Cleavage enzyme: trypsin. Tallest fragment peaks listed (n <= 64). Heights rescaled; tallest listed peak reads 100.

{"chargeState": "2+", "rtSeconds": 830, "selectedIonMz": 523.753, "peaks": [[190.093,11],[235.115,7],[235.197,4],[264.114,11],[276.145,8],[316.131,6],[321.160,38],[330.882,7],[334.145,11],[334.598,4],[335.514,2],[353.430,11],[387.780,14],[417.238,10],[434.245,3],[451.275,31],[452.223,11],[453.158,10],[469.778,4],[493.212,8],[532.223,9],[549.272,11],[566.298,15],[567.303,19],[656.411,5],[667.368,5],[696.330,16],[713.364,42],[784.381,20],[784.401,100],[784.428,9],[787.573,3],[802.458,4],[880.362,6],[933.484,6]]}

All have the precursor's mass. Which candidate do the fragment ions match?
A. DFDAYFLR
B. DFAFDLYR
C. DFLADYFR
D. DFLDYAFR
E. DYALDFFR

B = DFAFDLYR. Totals of matched b and y ions: 1 for A, 5 for B, 1 for C, 1 for D and 0 for E.

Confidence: 0.99
Assigned peaks:
| m/z | ion |
|---|---|
| 451.28 | y3 |
| 566.30 | y4 |
| 713.36 | y5 |
| 784.40 | y6 |
| 334.15 | b3 |
| 321.16 | y2-NH3 |
| 434.25 | y3-NH3 |
| 549.27 | y4-NH3 |
| 696.33 | y5-NH3 |
| 316.13 | b3-H2O |